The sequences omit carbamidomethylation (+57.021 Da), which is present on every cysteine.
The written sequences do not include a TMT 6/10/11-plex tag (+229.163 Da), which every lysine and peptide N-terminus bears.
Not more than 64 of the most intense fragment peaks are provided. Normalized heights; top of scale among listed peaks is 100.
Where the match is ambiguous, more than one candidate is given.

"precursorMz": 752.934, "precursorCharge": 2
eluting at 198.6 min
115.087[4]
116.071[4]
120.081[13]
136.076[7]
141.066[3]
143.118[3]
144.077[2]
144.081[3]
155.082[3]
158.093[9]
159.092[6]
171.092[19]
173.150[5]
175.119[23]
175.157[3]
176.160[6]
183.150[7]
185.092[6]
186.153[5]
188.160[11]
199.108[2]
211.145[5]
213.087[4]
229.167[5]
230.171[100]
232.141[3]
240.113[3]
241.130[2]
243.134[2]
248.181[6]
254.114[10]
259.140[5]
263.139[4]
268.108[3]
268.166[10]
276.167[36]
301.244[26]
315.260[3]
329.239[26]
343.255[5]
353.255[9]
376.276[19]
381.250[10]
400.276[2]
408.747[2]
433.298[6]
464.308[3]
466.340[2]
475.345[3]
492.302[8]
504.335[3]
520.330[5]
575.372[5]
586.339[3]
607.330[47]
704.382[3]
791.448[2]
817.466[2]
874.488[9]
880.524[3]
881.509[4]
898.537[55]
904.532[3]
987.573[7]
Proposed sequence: VYDPLGLIETR (99%)
Elemental formula: C66[13C]4H114N15[15N]O20
Explained intensity: 67%
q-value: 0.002
Termini: one end was not made by the enzyme
Peaks accounted for: intact tag = 230.171, y8 = 898.537, b3 = 607.330, y2 = 276.167, a1 = 301.244, b1 = 329.239, y1 = 175.119, internal PLG = 268.166, internal PLGL = 381.250, b6 = 874.488, y1-17 = 158.093, b2 = 492.302, internal PL-28 = 183.150, Imm-Y = 136.076, b7 = 987.573, internal DP-28 = 185.092, y2-17 = 259.140, internal PL = 211.145, internal DP = 213.087, y8-17 = 881.509, a2 = 464.308, b4 = 704.382, y8-18 = 880.524, b5 = 817.466, internal IE = 243.134

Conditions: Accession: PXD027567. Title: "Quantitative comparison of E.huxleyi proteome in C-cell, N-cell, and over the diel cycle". Species sampled: Emiliania huxleyi. Digested with trypsin. The measurements used Q Exactive HF as the mass spectrometer and HCD for fragmentation.